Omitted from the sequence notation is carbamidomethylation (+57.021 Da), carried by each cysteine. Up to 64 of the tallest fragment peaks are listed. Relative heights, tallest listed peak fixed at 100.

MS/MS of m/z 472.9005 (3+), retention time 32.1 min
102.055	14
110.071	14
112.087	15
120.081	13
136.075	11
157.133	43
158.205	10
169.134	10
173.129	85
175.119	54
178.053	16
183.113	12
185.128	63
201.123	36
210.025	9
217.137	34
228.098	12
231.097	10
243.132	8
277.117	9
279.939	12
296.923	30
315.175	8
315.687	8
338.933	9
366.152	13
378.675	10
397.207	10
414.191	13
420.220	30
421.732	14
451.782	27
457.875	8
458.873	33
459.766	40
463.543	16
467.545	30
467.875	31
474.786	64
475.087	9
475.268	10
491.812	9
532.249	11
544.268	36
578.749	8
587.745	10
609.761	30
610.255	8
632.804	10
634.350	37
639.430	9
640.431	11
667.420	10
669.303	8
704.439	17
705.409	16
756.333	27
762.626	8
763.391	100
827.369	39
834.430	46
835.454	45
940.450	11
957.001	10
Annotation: [(175.119, "y1"), (532.249, "y5"), (669.303, "y6"), (756.333, "y7"), (378.675, "y7^2"), (827.369, "y8"), (414.191, "y8^2"), (940.450, "y9"), (544.268, "y10^2"), (201.123, "b2"), (183.113, "b2-18"), (173.129, "a2"), (102.055, "imm. E"), (110.071, "imm. H"), (112.087, "imm. R-17"), (120.081, "imm. F")]
Rank 1: VTEFLASHNAGDR, very strong, 99%
Mods: none; Theoretical neutral mass: 1415.6793 Da; Share of listed intensity explained: 28%; Precursor neutral mass: 1415.680 Da

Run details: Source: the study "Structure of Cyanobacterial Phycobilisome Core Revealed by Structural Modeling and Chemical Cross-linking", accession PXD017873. Source species: Synechocystis sp. PCC 6803 substr. GT-S. Recorded for this sample: treatment: BS3 chemical cross-linking. Cleaved with trypsin. Run on Q Exactive HF.